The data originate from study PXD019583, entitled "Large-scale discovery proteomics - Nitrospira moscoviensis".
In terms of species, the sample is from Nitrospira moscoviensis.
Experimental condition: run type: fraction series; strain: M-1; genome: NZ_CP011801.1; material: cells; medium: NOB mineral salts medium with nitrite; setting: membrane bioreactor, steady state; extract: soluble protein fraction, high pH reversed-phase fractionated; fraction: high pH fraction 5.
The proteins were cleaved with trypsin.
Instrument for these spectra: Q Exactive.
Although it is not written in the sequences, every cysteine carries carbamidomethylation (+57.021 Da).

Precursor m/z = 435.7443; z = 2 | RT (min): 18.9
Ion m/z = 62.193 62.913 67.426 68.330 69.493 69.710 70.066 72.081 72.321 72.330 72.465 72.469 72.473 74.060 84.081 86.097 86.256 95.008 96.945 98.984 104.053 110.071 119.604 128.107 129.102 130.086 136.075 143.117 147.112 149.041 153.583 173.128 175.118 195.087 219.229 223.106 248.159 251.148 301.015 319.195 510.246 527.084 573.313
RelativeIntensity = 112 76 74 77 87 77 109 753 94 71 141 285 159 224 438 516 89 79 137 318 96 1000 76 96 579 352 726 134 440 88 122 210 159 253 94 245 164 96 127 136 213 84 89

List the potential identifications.
HGIMALTK
Probability: 0.95

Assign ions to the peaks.
mz,ion
74.06,imm T
84.08,imm K-17
86.10,imm L/I
104.05,imm M
110.07,imm H
129.10,y1-18
130.09,y1-17
147.11,y1
195.09,b2
248.16,y2
510.25,b5

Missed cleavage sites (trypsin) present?
Missed sites: 0.

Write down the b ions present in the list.
b2 and b5.